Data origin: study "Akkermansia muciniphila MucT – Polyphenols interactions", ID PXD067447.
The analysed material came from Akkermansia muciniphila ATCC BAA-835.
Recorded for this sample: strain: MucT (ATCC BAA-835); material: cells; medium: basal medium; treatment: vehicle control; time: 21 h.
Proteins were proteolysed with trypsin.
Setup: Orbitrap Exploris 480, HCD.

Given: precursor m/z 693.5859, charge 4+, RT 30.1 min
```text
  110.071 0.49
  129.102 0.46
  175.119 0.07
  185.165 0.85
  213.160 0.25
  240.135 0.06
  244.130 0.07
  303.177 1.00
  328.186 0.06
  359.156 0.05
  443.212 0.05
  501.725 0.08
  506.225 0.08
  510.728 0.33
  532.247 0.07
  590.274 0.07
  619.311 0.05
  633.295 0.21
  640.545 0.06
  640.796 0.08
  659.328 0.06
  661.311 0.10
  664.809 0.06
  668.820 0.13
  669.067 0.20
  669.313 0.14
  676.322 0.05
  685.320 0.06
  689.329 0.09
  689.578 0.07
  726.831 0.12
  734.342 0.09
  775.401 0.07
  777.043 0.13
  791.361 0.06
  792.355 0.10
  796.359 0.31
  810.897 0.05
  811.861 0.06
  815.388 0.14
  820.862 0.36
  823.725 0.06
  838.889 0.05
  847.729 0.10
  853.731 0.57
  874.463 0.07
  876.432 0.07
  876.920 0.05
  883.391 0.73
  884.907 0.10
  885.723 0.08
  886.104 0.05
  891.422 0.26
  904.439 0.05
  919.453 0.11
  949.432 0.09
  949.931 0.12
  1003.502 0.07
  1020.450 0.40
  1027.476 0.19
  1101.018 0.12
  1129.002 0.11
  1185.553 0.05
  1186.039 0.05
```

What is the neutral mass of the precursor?
In daltons, 2770.314, from (m/z − 1.00728) × 4.

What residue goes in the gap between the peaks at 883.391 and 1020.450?
A gap of 137.059 fits histidine (H), residue mass 137.059.

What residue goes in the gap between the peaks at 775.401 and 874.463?
Measured gap 99.062 versus residue mass 99.068: a match to valine (V).

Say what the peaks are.
y1 +R at 175.12, y2 +Q at 303.18, y4 +ND at 532.25, y5 +T at 633.30, y6 +Y at 796.36, y7 +S at 883.39, y8 +H at 1020.45, y8(2+) at 510.73, y11(2+) +STI at 661.31, y12(2+) +M at 726.83, y13(2+) +M at 792.36, y14(2+) +G at 820.86, y15(2+) +K at 884.91, y15(3+) at 590.27, y16(2+) +E at 949.43, y18(2+) +GV at 1027.48, y18(3+) at 685.32, y19(2+) +F at 1101.02, y19(3+) at 734.34, y20(3+) +K at 777.04, y21(3+) +D at 815.39, y22(3+) +D at 853.73, y22(4+) at 640.55, y23(3+) +L at 891.42, y23(4+) at 668.82, b2 +VL at 213.16, b3 +D at 328.19, b4 +D at 443.21, b7 +KFG at 775.40, b8 +V at 874.46, b9 +E at 1003.50, b16(2+) at 876.43, b18(3+) +HS at 659.33, b22(3+) at 823.73, y8-H2O(2+) at 501.73, y14-H2O(2+) at 811.86, b15-H2O(2+) at 810.90, a2 at 185.17, parent-NH3(4+) at 689.33, int DK at 244.13, int DDK at 359.16, int DDKF at 506.23, imm(H) at 110.07, y22(4+)+i at 640.80, y23(4+)+i at 669.07, y23(4+)+2i at 669.31, parent-NH3(4+)+i at 689.58, y16(2+)+i at 949.93

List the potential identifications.
VLDDKFGVEKGMMSTIHSYTNDQR
Estimated confidence: confident, 99%